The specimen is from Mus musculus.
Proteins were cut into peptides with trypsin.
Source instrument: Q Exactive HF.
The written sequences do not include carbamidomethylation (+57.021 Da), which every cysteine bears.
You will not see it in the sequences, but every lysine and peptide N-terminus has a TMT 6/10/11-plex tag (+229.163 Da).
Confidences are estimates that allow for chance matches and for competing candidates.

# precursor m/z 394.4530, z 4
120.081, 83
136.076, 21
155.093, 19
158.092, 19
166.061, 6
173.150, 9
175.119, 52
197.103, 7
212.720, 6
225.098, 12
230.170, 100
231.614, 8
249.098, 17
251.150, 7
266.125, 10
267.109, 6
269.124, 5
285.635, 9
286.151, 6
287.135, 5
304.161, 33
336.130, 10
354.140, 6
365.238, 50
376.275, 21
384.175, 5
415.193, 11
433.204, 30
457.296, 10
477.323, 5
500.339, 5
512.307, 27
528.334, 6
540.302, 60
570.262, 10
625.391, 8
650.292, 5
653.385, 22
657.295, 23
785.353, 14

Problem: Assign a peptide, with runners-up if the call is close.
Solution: YFLHQSHEER
Reliability: 0.99

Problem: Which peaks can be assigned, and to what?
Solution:
whole tag: 230.17
immonium F: 120.08
b2: 540.30
y1: 175.12
a1: 365.24
y2: 304.16
y3: 433.20
a2: 512.31
y5: 657.30
b3: 653.39
immonium Y: 136.08
y1-NH3: 158.09
int(HE-H2O): 249.10
y6: 785.35
int(SH): 225.10
y3-H2O: 415.19
int(HQ): 266.13
int(SHE-H2O): 336.13
y4: 570.26
y4 2+: 285.64
a3: 625.39
int(LH): 251.15
int(SH-CO): 197.10
y2-H2O: 286.15
int(HE): 267.11
int(SHE): 354.14
y2-NH3: 287.14
y6-H2O 2+: 384.18

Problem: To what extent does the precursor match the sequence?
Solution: The theoretical value, m/z 394.4533, yields a relative error of -0.7 ppm.